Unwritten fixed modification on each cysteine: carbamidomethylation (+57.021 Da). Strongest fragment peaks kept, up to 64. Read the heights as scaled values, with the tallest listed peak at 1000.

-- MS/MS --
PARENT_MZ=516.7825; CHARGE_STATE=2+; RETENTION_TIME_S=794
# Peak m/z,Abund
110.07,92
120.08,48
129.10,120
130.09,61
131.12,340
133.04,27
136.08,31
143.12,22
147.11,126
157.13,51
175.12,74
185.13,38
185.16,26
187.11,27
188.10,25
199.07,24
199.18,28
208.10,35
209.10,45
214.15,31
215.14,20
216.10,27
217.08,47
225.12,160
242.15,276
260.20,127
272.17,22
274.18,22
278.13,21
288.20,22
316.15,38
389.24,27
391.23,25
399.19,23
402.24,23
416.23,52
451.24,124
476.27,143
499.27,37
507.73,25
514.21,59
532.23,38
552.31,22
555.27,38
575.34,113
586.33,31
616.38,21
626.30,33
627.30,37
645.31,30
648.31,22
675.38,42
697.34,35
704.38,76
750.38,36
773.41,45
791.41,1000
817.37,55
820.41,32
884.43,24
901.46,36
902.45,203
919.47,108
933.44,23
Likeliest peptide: LQSEVSELK [99%]
PTMs: none; Formula: C44H77N11O17; Calculated monoisotopic mass: 1031.5499 Da; Error: +0.5 ppm; Explained intensity: 64%; Backbone bonds with an ion: 8 of 8; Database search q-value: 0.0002; Observed mass: 1031.550 Da; Residues the ladder does not order: none
Annotated peaks: 147.11 = y1, 260.20 = y2, 389.24 = y3, 476.27 = y4, 575.34 = y5, 704.38 = y6, 791.41 = y7, 919.47 = y8, 242.15 = b2, 129.10 = y1-H2O, 130.09 = y1-NH3, 773.41 = y7-H2O, 901.46 = y8-H2O, 902.45 = y8-NH3, 451.24 = y8-H2O(2+), 225.12 = b2-NH3, 627.30 = b6-NH3, 214.15 = a2, 187.11 = int(VS), 188.10 = int(QS-CO), 199.07 = int(SE-H2O), 216.10 = int(QS), 217.08 = int(SE), 316.15 = int(SEV)

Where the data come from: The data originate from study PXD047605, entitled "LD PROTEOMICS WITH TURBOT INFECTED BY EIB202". Organism of origin: Scophthalmus maximus. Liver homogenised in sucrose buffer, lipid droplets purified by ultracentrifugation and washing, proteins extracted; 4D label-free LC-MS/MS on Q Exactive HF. Sample details: material: liver lipid droplets; time: 48 hours post-injection; treatment: PBS injection (control). Enzyme: trypsin. Fragment spectra were generated by HCD and measured on Q Exactive HF.